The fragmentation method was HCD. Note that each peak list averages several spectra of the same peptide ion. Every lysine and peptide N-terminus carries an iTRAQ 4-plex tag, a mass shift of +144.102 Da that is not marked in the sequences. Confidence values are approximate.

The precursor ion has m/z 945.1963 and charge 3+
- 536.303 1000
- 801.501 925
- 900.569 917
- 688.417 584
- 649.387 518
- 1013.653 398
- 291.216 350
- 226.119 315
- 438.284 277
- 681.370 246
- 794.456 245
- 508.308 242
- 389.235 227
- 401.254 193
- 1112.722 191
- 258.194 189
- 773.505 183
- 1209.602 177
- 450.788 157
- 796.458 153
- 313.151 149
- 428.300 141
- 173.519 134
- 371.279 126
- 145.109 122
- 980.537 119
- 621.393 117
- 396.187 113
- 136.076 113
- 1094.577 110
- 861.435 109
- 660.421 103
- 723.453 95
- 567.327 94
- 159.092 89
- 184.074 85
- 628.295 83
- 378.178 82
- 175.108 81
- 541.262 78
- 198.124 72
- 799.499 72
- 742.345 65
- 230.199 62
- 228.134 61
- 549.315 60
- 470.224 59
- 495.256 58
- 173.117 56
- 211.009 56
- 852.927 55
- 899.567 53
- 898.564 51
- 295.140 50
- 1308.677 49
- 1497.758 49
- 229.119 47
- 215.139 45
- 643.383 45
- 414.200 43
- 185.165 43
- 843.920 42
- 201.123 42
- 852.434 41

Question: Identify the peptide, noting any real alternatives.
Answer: LIGPYLVIVPQSTVDNWLNEFK
Confidence: firm

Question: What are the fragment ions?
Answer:
* 291.216 = y1
* 438.284 = y2
* 567.327 = y3
* 681.370 = y4
* 794.456 = y5
* 980.537 = y6
* 1094.577 = y7
* 1209.602 = y8
* 1308.677 = y9
* 861.435 = y13^2
* 258.194 = b1
* 371.279 = b2
* 428.300 = b3
* 688.417 = b5
* 801.501 = b6
* 900.569 = b7
* 1013.653 = b8
* 1112.722 = b9
* 549.315 = y3-H2O
* 852.434 = y13-H2O^2
* 852.927 = y13-NH3^2
* 230.199 = a1
* 660.421 = a5
* 773.505 = a6
* 198.124 = int PQ-CO
* 201.123 = int TV
* 226.119 = int PQ
* 228.134 = int LN
* 295.140 = int PQS-H2O
* 313.151 = int PQS
* 414.200 = int PQST
* 628.295 = int PQSTVD
* 136.076 = imm. Y
* 159.092 = imm. W
* 145.109 = tag ion

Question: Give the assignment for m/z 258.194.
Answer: At m/z 258.194: b1, corresponding to the first residue (L), charge 1+.